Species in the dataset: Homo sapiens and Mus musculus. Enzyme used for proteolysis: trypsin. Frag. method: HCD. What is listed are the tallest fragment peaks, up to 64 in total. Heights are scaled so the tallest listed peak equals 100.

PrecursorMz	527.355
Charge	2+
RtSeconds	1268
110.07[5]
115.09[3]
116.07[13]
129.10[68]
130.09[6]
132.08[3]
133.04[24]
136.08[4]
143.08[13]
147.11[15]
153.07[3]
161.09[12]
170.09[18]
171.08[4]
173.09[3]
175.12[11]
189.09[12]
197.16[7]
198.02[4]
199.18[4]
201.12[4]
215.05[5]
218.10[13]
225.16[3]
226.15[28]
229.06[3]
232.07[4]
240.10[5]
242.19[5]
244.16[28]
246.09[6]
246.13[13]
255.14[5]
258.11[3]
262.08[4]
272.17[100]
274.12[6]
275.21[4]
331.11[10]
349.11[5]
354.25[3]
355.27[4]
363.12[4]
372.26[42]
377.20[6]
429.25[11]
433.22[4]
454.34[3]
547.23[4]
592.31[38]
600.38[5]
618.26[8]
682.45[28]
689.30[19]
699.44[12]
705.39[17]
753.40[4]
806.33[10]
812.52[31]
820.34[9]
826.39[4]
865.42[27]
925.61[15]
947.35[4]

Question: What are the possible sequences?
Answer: KLIVLDPKK
Conf.: 0.99

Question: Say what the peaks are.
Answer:
129.10  y1-H2O
130.09  y1-NH3
147.11  y1
225.16  b2-NH3
242.19  b2
275.21  y2
354.25  y3-H2O
355.27  b3
372.26  y3
454.34  b4
600.38  y5
682.45  b6
699.44  y6
812.52  y7
925.61  y8
Probable second peptide in the scan: STC[+57.0215]IYGGAPK/2 at m/z 527.26, with b2 189.09, y2 244.16, y5 429.25, y6 592.31, y7 705.39, y8 865.42